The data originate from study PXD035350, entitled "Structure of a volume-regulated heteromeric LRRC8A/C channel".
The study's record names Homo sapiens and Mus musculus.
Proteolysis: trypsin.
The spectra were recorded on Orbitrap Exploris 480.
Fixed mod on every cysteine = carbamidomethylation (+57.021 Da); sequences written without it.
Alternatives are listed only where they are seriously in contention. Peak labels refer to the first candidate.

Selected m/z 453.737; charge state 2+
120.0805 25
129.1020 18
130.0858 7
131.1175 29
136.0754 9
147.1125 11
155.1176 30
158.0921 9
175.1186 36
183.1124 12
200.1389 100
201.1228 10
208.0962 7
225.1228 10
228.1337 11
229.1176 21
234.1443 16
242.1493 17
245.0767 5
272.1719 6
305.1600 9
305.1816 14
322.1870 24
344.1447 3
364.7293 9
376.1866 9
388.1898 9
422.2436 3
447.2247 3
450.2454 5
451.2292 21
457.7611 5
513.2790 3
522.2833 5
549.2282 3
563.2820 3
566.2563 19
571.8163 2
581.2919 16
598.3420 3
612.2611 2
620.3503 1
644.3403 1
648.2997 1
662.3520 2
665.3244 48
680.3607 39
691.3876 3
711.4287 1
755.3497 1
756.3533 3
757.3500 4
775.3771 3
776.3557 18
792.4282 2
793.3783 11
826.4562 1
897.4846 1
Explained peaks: 175.1186 y1 +R; 322.1870 y2 +F; 451.2292 y3 +E; 566.2563 y4 +D; 665.3244 y5 +V; 793.3783 y6 +Q; 242.1493 b2 +LQ; 158.0921 y1-NH3; 305.1600 y2-NH3; 549.2282 y4-NH3; 648.2997 y5-NH3; 775.3771 y6-H2O; 776.3557 y6-NH3; 388.1898 y6-H2O^2; 225.1228 b2-NH3; 344.1447 internal-VDE; 120.0805 imm(F)
Sequence: LQVDEFR (secure)
Mods: none; Theoretical neutral mass: 905.4607 Da; Intensity explained: 38%; Bonds covered: 6 of 6; Observed mass: 905.459 Da; Termini: one end was not made by the enzyme